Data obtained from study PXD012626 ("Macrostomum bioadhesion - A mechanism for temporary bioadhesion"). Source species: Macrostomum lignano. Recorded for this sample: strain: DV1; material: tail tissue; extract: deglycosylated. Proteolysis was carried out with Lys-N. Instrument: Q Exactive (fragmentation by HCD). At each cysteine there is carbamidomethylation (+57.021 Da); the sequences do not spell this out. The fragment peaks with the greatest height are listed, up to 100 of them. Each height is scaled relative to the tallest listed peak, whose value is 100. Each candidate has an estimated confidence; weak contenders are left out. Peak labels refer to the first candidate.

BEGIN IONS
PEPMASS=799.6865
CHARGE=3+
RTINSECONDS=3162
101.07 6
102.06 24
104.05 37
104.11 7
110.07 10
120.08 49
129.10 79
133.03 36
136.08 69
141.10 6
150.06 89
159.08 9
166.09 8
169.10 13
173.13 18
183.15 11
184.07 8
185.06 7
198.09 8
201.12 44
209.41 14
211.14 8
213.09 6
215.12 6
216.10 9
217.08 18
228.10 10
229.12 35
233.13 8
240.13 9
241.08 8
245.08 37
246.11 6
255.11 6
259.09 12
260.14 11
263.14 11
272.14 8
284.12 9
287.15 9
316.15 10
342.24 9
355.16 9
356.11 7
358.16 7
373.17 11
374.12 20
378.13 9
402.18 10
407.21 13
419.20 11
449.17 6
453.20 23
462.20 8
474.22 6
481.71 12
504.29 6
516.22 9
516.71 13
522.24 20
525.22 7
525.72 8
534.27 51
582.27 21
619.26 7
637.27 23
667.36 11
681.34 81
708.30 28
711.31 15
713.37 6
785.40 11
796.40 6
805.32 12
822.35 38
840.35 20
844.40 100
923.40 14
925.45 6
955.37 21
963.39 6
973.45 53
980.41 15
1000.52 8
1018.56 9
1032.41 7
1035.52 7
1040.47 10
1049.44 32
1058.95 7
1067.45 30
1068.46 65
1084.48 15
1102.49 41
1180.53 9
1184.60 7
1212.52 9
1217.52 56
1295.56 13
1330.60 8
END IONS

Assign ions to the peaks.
{"y1 +M": 150.06, "y2 +L": 263.14, "y4 +RD": 534.27, "y5 +F": 681.34, "y6 +Y": 844.40, "y7 +E": 973.45, "y8 +E": 1102.49, "y9 +D": 1217.52, "y10 +L": 1330.60, "b2 +KM": 260.14, "b3 +F": 407.21, "b4 +D": 522.24, "b5 +D": 637.27, "b6 +A": 708.30, "b7 +N": 822.35, "b8 +T": 923.40, "b8²⁺": 462.20, "b9 +G": 980.41, "b10 +S": 1067.45, "b11 +L": 1180.53, "b12 +D": 1295.56, "y8-H2O": 1084.48, "b5-H2O": 619.26, "b7-NH3": 805.32, "b8-H2O²⁺": 453.20, "b9-NH3": 963.39, "b9-H2O²⁺": 481.71, "b10-H2O": 1049.44, "b10-H2O²⁺": 525.22, "b18-H2O²⁺": 1058.95, "internal TG": 159.08, "internal SL-CO": 173.13, "internal NT-H2O": 198.09, "internal SL": 201.12, "internal NT": 216.10, "internal DE-CO": 217.08, "internal TGS-H2O": 228.10, "internal LD": 229.12, "internal EE-H2O": 241.08, "internal DE": 245.08, "internal TGS": 246.11, "internal EE": 259.09, "internal RD": 272.14, "internal SLD": 316.15, "internal DEE-H2O": 356.11, "internal LDE": 358.16, "internal GSLD": 373.17, "internal DEE": 374.12, "internal FDD": 378.13, "internal FRD": 419.20, "internal FDDA": 449.17, "internal YFRD": 582.27, "E immonium": 102.06, "M immonium": 104.05, "F immonium": 120.08, "Y immonium": 136.08, "b10-H2O²⁺ M+1": 525.72}

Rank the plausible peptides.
{"KMFDDANTGSLDEEYFRDLM": "99%"}

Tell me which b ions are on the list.
b2, b3, b4, b5, b6, b7, b8, b9, b10, b11 and b12.

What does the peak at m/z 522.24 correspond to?
Ion b4 is the peak at m/z 522.24: the first 4 residues (KMFD), charge 1+.